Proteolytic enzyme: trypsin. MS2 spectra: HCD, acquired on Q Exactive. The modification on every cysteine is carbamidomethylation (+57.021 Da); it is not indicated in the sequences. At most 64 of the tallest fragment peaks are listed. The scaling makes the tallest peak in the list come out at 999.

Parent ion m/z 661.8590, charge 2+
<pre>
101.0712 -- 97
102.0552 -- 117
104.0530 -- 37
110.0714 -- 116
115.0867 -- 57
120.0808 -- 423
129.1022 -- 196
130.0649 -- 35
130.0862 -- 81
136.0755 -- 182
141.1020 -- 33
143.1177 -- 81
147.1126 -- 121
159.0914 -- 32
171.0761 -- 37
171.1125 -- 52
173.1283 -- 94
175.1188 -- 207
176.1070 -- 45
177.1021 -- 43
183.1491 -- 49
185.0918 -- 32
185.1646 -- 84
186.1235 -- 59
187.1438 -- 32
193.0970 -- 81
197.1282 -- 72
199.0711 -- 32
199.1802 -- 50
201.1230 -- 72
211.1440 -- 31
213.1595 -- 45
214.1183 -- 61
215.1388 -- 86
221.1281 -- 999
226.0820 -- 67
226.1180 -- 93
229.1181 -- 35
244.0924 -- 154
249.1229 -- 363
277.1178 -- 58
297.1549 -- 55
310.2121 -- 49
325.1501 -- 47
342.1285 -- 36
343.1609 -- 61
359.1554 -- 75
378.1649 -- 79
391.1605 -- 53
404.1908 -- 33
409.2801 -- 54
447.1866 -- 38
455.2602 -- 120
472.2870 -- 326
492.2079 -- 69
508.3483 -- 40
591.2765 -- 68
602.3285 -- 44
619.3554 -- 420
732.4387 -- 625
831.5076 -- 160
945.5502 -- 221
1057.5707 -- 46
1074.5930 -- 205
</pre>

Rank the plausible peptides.
TFENVIFPSIR
P(correct): 0.99

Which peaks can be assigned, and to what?
102.0552	Imm-E
120.0808	Imm-F
173.1283	int SI-CO
175.1188	y1
185.0918	int PS
185.1646	int VI-CO
186.1235	int NV-CO
201.1230	int SI
213.1595	int VI
214.1183	int NV
221.1281	a2
226.0820	int EN-H2O
244.0924	int EN
249.1229	b2
277.1178	int FE
325.1501	int ENV-H2O
343.1609	int ENV
378.1649	b3
391.1605	int FEN
455.2602	y4-NH3
472.2870	y4
492.2079	b4
591.2765	b5
602.3285	y5-NH3
619.3554	y5
732.4387	y6
831.5076	y7
945.5502	y8
1057.5707	y9-NH3
1074.5930	y9

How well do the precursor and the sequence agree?
Against the calculated m/z of 661.8588, the error is +0.3 ppm.

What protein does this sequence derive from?
Uncharacterized protein (Cthe_2711, A3DIY1, Acetivibrio thermocellus), residues 241 to 251.

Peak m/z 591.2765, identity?
Peak at m/z 591.2765, assigned b5: the first 5 residues (TFENV), charge 1+.

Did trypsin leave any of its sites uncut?
No.